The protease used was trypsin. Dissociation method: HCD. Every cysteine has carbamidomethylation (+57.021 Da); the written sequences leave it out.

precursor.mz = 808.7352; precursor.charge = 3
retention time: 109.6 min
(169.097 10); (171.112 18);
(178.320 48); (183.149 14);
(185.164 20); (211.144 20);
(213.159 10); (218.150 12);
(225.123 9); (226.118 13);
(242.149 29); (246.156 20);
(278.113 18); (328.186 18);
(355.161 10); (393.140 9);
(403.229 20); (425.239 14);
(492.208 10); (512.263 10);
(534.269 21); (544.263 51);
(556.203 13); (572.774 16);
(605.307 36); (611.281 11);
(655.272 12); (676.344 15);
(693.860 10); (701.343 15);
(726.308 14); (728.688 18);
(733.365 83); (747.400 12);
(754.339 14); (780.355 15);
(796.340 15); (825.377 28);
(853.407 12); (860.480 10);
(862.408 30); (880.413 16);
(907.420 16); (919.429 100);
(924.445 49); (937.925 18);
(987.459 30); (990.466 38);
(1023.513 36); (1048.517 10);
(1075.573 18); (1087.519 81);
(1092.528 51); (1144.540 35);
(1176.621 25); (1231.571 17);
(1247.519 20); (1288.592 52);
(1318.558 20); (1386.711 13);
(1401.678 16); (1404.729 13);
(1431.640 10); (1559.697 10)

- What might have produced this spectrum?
  AVYNYDVVVLGSGPAGEGAAMNAAK
How sure: 0.99

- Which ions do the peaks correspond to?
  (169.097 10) [internal-PA]; (171.112 18) [b_2];
(178.320 48) [?]; (183.149 14) [?];
(185.164 20) [internal-VL-CO]; (211.144 20) [?];
(213.159 10) [internal-VL]; (218.150 12) [y_2];
(225.123 9) [?]; (226.118 13) [internal-GPA];
(242.149 29) [?]; (246.156 20) [?];
(278.113 18) [internal-YN]; (328.186 18) [?];
(355.161 10) [internal-PAGE]; (393.140 9) [internal-NYD];
(403.229 20) [y_4]; (425.239 14) [?];
(492.208 10) [internal-NYDV]; (512.263 10) [?];
(534.269 21) [y_5]; (544.263 51) [y_12²⁺];
(556.203 13) [internal-YNYD]; (572.774 16) [y_13²⁺];
(605.307 36) [y_6]; (611.281 11) [b_5];
(655.272 12) [?]; (676.344 15) [y_7];
(693.860 10) [?]; (701.343 15) [y_16²⁺];
(726.308 14) [b_6]; (728.688 18) [?];
(733.365 83) [y_8]; (747.400 12) [?];
(754.339 14) [?]; (780.355 15) [?];
(796.340 15) [?]; (825.377 28) [b_7];
(853.407 12) [?]; (860.480 10) [?];
(862.408 30) [y_9]; (880.413 16) [?];
(907.420 16) [b_8-NH3]; (919.429 100) [y_10];
(924.445 49) [b_8]; (937.925 18) [?];
(987.459 30) [?]; (990.466 38) [y_11];
(1023.513 36) [b_9]; (1048.517 10) [?];
(1075.573 18) [?]; (1087.519 81) [y_12];
(1092.528 51) [?]; (1144.540 35) [y_13];
(1176.621 25) [?]; (1231.571 17) [y_14];
(1247.519 20) [?]; (1288.592 52) [y_15];
(1318.558 20) [?]; (1386.711 13) [?];
(1401.678 16) [y_16]; (1404.729 13) [?];
(1431.640 10) [?]; (1559.697 10) [?]